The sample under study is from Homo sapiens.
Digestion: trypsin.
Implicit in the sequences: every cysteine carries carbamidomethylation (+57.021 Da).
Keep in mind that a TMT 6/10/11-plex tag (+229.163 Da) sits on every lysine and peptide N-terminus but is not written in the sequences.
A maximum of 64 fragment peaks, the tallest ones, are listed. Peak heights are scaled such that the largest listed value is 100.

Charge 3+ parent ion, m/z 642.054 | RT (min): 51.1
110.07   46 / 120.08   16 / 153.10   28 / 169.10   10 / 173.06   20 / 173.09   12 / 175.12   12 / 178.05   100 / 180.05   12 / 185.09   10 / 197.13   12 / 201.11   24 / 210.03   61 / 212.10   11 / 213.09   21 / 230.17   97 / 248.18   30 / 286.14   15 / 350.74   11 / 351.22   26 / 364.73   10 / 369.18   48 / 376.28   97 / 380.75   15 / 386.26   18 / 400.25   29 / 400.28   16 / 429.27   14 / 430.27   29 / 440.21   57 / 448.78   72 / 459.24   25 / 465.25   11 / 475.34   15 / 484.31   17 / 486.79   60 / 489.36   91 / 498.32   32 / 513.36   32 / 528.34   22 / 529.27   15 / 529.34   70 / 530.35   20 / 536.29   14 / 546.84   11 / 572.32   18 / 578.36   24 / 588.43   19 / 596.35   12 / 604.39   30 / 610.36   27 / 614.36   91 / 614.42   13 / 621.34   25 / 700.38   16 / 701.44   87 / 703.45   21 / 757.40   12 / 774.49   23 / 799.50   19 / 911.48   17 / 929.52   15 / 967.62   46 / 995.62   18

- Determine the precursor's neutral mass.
  Multiplying (m/z − 1.00728) by 3 gives a neutral mass of 1923.140 Da.

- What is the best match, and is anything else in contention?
  RLQTAPVPMPDLK
Assignment confidence: firm
Other candidates: none

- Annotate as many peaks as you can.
  376.28 y1, 489.36 y2, 604.39 y3, 701.44 y4, 351.22 y4++, 929.52 y6, 364.73 b4++, 799.50 b5, 400.25 b5++, 448.78 b6++, 995.62 b7, 498.32 b7++, 546.84 b8++, 967.62 a7, 230.17 tag ion

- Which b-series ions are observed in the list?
  b4, b5, b6, b7 and b8.

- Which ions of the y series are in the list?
  y1, y2, y3, y4 and y6.

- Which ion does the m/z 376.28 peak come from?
  m/z 376.28 = y1; the last residue (K), charge 1+.

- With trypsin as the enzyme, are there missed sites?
  1, on the C-terminal side of R1.